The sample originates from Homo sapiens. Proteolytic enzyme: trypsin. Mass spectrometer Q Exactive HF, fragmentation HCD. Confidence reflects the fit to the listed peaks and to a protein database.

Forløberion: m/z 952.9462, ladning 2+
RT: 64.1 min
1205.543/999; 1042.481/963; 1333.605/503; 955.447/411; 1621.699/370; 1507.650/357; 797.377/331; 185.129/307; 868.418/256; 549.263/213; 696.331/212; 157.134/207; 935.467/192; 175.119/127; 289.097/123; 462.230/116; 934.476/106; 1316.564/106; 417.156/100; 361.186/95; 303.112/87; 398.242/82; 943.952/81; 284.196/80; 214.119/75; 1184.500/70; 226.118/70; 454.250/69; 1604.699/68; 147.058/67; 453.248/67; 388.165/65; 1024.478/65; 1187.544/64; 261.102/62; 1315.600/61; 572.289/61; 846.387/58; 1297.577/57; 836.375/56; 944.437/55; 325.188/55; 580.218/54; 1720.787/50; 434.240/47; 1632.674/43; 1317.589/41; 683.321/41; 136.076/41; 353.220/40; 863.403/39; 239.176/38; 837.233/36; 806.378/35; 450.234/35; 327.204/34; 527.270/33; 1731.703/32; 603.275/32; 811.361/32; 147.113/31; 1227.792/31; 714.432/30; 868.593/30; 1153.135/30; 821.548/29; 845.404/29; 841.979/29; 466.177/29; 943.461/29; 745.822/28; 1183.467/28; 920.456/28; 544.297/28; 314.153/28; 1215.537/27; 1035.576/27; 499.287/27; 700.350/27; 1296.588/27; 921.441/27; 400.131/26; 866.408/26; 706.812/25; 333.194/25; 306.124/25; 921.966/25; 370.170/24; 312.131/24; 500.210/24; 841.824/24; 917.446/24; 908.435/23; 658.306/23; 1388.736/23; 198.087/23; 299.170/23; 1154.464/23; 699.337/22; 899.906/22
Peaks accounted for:
136.076,imm. Y
157.134,a2
175.119,y1
185.129,b2
214.119,internal-VN
261.102,internal-NC(+71.04)-CO
284.196,b3
289.097,internal-NC(+71.04)
303.112,internal-C(+71.04)Q
327.204,internal-LVN
361.186,y3
388.165,internal-VNC(+71.04)
398.242,b4
417.156,internal-NC(+71.04)Q
462.230,y4
466.177,internal-C(+71.04)QY
549.263,y5
572.289,b5
580.218,internal-NC(+71.04)QY
603.275,y11++
658.306,y12-H2O++
683.321,b6-NH3
696.331,y6
700.350,b6
745.822,y13-NH3++
797.377,y7
811.361,y14++
845.404,b7-H2O
846.387,b7-NH3
863.403,b7
868.418,y8
908.435,y16-H2O++
943.952,prec-H2O++
944.437,prec-NH3++
955.447,y9
1024.478,y10-H2O
1042.481,y10
1187.544,y11-H2O
1205.543,y11
1315.600,y12-H2O
1316.564,y12-NH3
1333.605,y12
1507.650,y13
1621.699,y14
1720.787,y15
Candidates:
1. ALVNC(+71.04)QYSSATFSTGER (0.90)
Formula: C80H125N23O29S
Intensity explained: 77%
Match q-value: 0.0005
Protein: Exosome complex component RRP41 (EXOSC4, Q9NPD3)
Location: 70-86
Protein's organism: Homo sapiens